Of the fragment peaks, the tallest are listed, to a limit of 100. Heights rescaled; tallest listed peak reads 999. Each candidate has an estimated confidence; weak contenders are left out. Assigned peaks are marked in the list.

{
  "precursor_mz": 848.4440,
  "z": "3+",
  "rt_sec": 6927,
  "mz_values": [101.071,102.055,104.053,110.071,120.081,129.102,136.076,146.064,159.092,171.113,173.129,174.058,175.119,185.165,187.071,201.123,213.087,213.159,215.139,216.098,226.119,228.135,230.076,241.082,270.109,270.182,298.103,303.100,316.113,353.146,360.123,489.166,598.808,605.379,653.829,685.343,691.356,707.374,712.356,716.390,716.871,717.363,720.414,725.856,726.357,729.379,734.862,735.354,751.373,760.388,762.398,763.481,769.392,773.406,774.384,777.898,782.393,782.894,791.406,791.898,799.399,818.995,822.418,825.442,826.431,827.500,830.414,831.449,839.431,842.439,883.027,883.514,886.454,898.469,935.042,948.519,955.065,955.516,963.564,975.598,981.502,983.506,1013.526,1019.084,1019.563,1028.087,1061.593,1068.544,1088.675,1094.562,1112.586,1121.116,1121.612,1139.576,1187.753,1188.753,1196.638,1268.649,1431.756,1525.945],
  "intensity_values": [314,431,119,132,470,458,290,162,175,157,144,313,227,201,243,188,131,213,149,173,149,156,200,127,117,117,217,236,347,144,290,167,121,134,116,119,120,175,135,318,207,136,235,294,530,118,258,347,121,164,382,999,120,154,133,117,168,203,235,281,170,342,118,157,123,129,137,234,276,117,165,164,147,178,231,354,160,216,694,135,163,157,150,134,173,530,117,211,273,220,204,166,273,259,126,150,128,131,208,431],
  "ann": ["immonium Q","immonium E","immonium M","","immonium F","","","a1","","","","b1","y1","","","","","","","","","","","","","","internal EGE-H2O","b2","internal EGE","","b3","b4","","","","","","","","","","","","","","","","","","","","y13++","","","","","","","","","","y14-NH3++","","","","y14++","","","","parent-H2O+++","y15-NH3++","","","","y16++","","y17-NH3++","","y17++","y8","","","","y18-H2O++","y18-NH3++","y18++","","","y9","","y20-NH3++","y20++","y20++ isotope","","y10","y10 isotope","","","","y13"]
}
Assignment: [Acetyl]-MEGEEGSQQPQLVLADKLFLLR, probability 99%
PTMs: acetylation on the N-terminus | Formula: C112H183N29O36S | Precursor mass error: +0.0 ppm | Matched intensity: 40% | Cleavages seen: 12 of 21 | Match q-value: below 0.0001

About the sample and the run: Experimental condition: material: tempeh; extract: SDS lysate, S-Trap tryptic peptides. The digest was prepared with trypsin. Setup: Orbitrap Exploris 480, HCD.